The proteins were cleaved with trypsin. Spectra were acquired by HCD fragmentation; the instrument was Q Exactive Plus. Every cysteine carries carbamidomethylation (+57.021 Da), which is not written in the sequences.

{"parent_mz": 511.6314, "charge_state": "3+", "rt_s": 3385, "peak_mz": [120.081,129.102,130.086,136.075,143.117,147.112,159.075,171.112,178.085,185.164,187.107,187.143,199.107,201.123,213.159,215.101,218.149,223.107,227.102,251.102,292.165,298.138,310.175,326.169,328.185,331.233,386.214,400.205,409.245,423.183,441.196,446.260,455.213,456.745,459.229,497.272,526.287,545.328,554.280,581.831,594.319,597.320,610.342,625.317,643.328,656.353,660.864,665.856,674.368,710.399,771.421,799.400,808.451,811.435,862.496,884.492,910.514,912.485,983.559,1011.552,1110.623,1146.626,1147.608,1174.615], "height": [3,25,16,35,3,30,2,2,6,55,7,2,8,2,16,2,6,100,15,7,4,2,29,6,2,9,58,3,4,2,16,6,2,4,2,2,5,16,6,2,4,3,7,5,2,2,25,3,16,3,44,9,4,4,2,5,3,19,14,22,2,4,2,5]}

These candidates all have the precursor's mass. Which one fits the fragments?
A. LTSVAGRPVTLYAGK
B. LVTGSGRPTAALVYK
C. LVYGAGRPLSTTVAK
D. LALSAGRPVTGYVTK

Result: B, LVTGSGRPTAALVYK.

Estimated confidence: 99%
Peak labels: 129.102 = y1-H2O | 130.086 = y1-NH3 | 136.075 = imm. Y | 147.112 = y1 | 185.164 = a2 | 213.159 = b2 | 292.165 = y2-H2O | 310.175 = y2 | 409.245 = y3 | 497.272 = b6-H2O | 581.831 = y11++ | 610.342 = y12++ | 660.864 = y13++ | 710.399 = y14++ | 862.496 = y8 | 983.559 = a11 | 1011.552 = b11